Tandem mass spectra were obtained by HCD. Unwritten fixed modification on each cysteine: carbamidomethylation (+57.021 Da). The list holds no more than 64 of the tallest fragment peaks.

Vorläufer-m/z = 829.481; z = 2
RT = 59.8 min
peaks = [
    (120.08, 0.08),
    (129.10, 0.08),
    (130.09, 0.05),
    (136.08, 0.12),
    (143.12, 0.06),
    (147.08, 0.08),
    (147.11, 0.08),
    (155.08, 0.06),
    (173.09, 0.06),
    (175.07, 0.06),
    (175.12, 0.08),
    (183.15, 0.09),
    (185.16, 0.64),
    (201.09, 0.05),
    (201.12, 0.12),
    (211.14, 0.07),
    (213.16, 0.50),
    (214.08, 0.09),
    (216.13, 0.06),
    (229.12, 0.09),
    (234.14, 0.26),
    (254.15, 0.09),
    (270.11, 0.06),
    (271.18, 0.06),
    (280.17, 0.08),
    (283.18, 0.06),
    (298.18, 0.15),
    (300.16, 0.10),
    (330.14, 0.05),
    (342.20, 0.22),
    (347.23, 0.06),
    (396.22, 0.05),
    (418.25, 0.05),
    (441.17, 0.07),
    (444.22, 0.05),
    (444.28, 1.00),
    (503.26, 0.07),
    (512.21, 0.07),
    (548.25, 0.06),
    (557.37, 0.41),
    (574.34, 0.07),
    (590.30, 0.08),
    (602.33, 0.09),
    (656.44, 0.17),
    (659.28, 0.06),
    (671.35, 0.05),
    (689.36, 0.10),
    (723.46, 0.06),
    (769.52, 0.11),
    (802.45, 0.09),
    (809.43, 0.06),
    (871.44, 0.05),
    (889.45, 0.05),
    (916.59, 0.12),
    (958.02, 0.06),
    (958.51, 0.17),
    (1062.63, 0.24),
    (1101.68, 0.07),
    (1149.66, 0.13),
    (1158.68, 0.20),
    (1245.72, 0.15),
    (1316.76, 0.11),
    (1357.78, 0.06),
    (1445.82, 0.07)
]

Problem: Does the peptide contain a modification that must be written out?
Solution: No, none.

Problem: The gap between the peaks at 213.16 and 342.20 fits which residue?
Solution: A difference of 129.04 is observed; it matches glutamate (E), residue mass 129.04.

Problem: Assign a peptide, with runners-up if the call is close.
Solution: IVEASGGGAFLVLPLSK (prob. 0.99)

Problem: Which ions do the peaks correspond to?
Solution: {"y1": 147.11, "y2": 234.14, "y3": 347.23, "y4": 444.28, "y5": 557.37, "y6": 656.44, "y7": 769.52, "y8": 916.59, "y12": 1158.68, "y13": 1245.72, "y14": 1316.76, "b2": 213.16, "b3": 342.20, "b10": 889.45, "y1-H2O": 129.10, "y1-NH3": 130.09, "y2-H2O": 216.13, "b10-H2O": 871.44, "a2": 185.16, "EA-CO internal": 173.09, "LP-CO internal": 183.15, "EA internal": 201.09, "LS internal": 201.12, "LP internal": 211.14, "VE internal": 229.12, "PLS-H2O internal": 280.17, "PLS internal": 298.18, "VEA internal": 300.16, "imm(F)": 120.08}